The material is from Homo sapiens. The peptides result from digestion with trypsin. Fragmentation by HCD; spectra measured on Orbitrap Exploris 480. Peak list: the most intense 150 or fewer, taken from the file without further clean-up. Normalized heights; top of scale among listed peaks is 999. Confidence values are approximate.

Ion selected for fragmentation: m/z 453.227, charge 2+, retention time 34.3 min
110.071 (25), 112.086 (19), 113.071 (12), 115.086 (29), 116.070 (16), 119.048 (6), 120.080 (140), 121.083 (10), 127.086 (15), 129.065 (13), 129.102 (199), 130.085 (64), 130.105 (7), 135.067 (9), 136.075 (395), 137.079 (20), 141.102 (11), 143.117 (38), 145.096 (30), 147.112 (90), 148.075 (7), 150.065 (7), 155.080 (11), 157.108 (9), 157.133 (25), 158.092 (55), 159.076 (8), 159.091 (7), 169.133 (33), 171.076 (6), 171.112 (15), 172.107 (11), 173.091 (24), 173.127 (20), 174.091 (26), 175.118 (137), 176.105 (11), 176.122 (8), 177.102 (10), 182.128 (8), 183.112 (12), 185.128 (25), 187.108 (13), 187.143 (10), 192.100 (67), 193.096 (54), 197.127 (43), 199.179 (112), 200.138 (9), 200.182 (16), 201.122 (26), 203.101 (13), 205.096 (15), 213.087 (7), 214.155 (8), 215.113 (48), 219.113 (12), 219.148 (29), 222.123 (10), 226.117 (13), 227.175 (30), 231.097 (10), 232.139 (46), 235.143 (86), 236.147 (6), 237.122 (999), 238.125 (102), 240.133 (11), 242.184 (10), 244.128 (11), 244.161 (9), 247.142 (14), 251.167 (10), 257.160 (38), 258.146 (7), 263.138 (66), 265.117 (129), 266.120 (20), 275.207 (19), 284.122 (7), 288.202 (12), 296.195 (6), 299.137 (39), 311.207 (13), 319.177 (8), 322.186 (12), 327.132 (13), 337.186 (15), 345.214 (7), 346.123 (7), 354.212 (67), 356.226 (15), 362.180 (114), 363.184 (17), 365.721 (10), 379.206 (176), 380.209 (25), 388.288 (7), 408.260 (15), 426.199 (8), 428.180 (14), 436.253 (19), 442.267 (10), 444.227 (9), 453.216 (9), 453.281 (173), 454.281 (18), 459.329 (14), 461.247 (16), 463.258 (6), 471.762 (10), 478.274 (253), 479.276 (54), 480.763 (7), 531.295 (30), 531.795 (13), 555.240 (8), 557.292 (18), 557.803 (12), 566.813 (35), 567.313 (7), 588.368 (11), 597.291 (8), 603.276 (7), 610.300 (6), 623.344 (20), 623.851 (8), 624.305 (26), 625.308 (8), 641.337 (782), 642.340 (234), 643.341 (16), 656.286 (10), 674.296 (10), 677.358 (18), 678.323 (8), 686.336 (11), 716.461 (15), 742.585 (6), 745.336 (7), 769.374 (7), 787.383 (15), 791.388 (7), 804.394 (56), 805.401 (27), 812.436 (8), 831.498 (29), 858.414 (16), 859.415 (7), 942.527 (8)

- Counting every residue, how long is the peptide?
  Peptide length = 7 residues.

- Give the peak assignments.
  175.118 y1 +R | 232.139 y2 +G | 379.206 y3 +F | 478.274 y4 +V | 641.337 y5 +Y | 804.394 y6 +Y | 265.117 b2 +TY | 428.180 b3 +Y | 157.108 y1-H2O | 158.092 y1-NH3 | 215.113 y2-NH3 | 362.180 y3-NH3 | 461.247 y4-NH3 | 624.305 y5-NH3 | 237.122 a2 | 177.102 internal FG-CO | 205.096 internal FG | 219.148 internal VF-CO | 235.143 internal YV-CO | 247.142 internal VF | 263.138 internal YV | 299.137 internal YY-CO | 327.132 internal YY | 426.199 internal YYV | 112.086 imm(R-NH3) | 120.080 imm(F) | 136.075 imm(Y) | 121.083 imm(F) iso1 | 137.079 imm(Y) iso1 | 176.122 y1 iso1 | 236.147 internal YV-CO iso1 | 238.125 a2 iso1 | 266.120 b2 iso1 | 363.184 y3-NH3 iso1 | 380.209 y3 iso1 | 479.276 y4 iso1 | 625.308 y5-NH3 iso1 | 642.340 y5 iso1 | 643.341 y5 iso2 | 805.401 y6 iso1

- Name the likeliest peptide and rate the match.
  TYYVFGR (99%)

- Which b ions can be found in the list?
  b2 and b3.